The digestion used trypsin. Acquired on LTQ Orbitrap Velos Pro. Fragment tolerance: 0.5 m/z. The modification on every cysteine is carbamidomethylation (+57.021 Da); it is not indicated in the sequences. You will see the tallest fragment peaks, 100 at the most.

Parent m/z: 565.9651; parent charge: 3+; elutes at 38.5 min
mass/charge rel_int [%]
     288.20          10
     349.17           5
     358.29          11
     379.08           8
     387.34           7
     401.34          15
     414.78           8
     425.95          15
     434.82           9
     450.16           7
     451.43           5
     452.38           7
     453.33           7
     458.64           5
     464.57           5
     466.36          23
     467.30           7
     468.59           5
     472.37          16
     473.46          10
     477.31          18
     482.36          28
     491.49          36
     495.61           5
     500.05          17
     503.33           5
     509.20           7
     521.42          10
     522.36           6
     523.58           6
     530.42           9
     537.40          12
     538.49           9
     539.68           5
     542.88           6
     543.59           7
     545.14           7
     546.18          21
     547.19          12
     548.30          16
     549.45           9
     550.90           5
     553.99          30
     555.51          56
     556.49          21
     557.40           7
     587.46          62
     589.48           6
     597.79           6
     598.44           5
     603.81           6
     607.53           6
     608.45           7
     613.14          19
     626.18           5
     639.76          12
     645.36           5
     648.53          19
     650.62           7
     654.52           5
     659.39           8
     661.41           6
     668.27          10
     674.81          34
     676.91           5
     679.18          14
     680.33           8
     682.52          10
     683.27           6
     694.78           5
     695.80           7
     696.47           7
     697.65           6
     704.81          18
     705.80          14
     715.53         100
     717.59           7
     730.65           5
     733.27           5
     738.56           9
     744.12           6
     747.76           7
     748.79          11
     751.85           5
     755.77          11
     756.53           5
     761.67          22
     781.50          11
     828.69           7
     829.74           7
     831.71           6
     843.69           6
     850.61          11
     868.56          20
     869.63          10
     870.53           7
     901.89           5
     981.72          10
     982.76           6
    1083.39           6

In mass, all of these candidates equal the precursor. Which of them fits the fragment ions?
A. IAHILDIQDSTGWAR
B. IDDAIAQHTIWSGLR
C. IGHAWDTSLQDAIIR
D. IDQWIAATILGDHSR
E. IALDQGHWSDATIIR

The answer is IGHAWDTSLQDAIIR, option C.

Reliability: very strong, 99%
Peak annotations:
y(6)	715.53
y(5)	587.46
b(10)^2+	555.51
b(9)^2+	491.49
b(9)-H2O^2+	482.36
b(14)^2+	761.67
b(8)	868.56
b(11)^2+	613.14
b(12)^2+	648.53
b(13)^2+	704.81
y(9)-H2O^2+	500.05
y(4)	472.37
y(3)	401.34
b(8)-H2O^2+	425.95
a(5)	537.40
b(7)	781.50
y(6)^2+	358.29
b(9)	981.72
b(8) 13C	869.63
y(2)	288.20
b(8)^2+	434.82
y(7)^2+	414.78
y(11)^2+	659.39
b(9) 13C	982.76